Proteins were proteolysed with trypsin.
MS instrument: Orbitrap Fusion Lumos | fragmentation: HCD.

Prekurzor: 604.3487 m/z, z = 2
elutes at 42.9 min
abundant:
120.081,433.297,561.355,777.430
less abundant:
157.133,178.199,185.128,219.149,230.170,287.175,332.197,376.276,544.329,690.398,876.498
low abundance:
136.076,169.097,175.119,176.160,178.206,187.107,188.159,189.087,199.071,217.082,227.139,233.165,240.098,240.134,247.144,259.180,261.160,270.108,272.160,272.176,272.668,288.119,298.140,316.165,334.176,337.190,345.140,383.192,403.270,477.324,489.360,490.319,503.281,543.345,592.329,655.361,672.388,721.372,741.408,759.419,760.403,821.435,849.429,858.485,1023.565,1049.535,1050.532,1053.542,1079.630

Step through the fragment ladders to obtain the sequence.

A precursor at m/z 604.3487 with charge 2+ means a neutral mass of 1206.683 Da.

From the C-terminus, the y series, with water plus one proton (19.018) as its origin:
y1 376.276: +357.258 = K(+229.16)
y2 433.297: +57.021 = G
y3 561.355: +128.058 = Q
y4 690.398: +129.043 = E
y5 777.430: +87.032 = S
y6 876.498: +99.068 = V
y7 1023.565: +147.067 = F
Spacing between the final y ion and MH+: 184.13 = a gap consistent with A + L/I

b ions: N-terminus first, starting mass one proton (1.007):
b2 185.128: +184.121 = a gap consistent with A + L/I
b3 332.197: +147.069 = F

Combined: <gap 184.121>FVSEQGK(tmt). These steps give only the mass of each gap.

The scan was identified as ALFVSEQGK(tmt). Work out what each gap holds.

AL accounts for the 184.121 gap (calc. 184.121).
The peptide's calculated mass is 1206.681 Da.

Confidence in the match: almost certain
Assigned peaks: 376.276 [y1 +K(tmt)] | 433.297 [y2 +G] | 561.355 [y3 +Q] | 690.398 [y4 +E] | 777.430 [y5 +S] | 876.498 [y6 +V] | 1023.565 [y7 +F] | 185.128 [b2 +AL] | 332.197 [b3 +F] | 543.345 [y3-H2O] | 544.329 [y3-NH3] | 672.388 [y4-H2O] | 337.190 [y4-NH3^2+] | 759.419 [y5-H2O] | 760.403 [y5-NH3] | 858.485 [y6-H2O] | 503.281 [y7-H2O^2+] | 157.133 [a2] | 169.097 [internal VS-H2O] | 187.107 [internal VS] | 189.087 [internal SE-CO] | 199.071 [internal SE-H2O] | 217.082 [internal SE] | 219.149 [internal FV-CO] | 233.165 [internal LF-CO] | 247.144 [internal FV] | 261.160 [internal LF] | 316.165 [internal FVS-H2O] | 334.176 [internal FVS] | 345.140 [internal SEQ] | 120.081 [imm. F] | 230.170 [tag ion]